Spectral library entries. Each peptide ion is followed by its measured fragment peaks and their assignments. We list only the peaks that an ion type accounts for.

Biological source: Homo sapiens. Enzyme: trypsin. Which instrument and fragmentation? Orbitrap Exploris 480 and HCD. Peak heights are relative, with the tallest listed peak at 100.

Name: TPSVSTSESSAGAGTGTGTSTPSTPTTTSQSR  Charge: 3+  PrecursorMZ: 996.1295
```
(159.076 : 4) (int(SA))
(167.081 : 3) (int(PS-H2O))
(171.113 : 4) (a2)
(175.119 : 3) (y1)
(185.092 : 3) (int(PS))
(199.108 : 6) (b2)
(262.151 : 3) (y2)
(268.130 : 12) (b3-H2O)
(286.140 : 7) (b3)
(317.146 : 3) (int(TSQ))
(367.197 : 6) (b4-H2O)
(385.208 : 5) (b4)
(390.208 : 2) (y3)
(439.226 : 4) (y8 2+)
(454.227 : 3) (b5-H2O)
(472.241 : 5) (b5)
(477.242 : 5) (y4)
(480.742 : 5) (y9-H2O 2+)
(489.745 : 3) (y9 2+)
(573.280 : 2) (b6)
(578.286 : 4) (y5)
(581.786 : 14) (y11 2+)
(679.336 : 5) (y6)
(771.358 : 3) (b8-H2O)
(780.380 : 4) (y7)
(789.358 : 5) (b8)
(858.376 : 2) (b9-H2O)
(860.416 : 2) (y8-NH3)
(876.398 : 4) (b9)
(877.435 : 50) (y8)
(945.412 : 3) (b10-H2O)
(978.483 : 7) (y9)
(1016.449 : 6) (b11-H2O)
(1034.468 : 4) (b11)
(1065.516 : 8) (y10)
(1073.466 : 3) (b12-H2O)
(1091.476 : 4) (b12)
(1162.567 : 100) (y11)
(1219.552 : 5) (b14)
(1263.618 : 12) (y12)
(1302.586 : 3) (b15-H2O)
(1350.655 : 12) (y13)
(1451.695 : 4) (y14)
(1508.720 : 5) (y15)
```
Confidence: high, 99%

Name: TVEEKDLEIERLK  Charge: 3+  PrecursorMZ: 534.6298
```
(129.102 : 56) (y1-H2O)
(130.087 : 10) (y1-NH3)
(147.113 : 17) (y1)
(173.129 : 100) (a2)
(201.123 : 19) (b2)
(229.119 : 3) (int(VE))
(260.197 : 4) (y2)
(416.300 : 7) (y3)
(502.219 : 4) (int(EEKD))
(545.341 : 14) (y4)
(572.345 : 13) (y9 2+)
(627.854 : 4) (y10-H2O 2+)
(628.341 : 4) (y10-NH3 2+)
(636.860 : 8) (y10 2+)
(658.428 : 17) (y5)
(692.378 : 26) (y11-H2O 2+)
(701.383 : 27) (y11 2+)
(750.922 : 5) (y12 2+)
(787.465 : 17) (y6)
(815.407 : 7) (b7)
(900.554 : 14) (y7)
(1015.579 : 18) (y8)
```
Confidence: high, 99%

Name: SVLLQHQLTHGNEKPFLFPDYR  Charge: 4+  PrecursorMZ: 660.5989
```
(120.081 : 15) (F immonium)
(136.076 : 14) (Y immonium)
(159.113 : 94) (a2)
(175.119 : 9) (y1)
(187.108 : 46) (b2)
(199.180 : 14) (int(LL-CO))
(213.087 : 4) (int(PD))
(217.134 : 13) (int(PF-CO))
(227.176 : 6) (int(LL))
(242.151 : 4) (int(LQ))
(245.128 : 13) (int(PF))
(266.125 : 7) (int(QH))
(275.635 : 9) (y4 2+)
(300.192 : 23) (b3)
(321.155 : 3) (y2-NH3)
(338.182 : 100) (y2)
(355.231 : 3) (int(LLQ))
(358.213 : 6) (int(PFL))
(379.208 : 4) (int(LQH))
(453.210 : 4) (y3)
(505.280 : 4) (int(PFLF))
(527.773 : 5) (y8 2+)
(550.260 : 35) (y4)
(697.330 : 25) (y5)
(729.378 : 6) (b13 2+)
(810.411 : 21) (y6)
(818.434 : 4) (y20 3+)
(822.434 : 4) (b21 3+)
(957.485 : 11) (y7)
(1050.023 : 7) (y17 2+)
(1054.536 : 51) (y8)
```
Confidence: high, 99%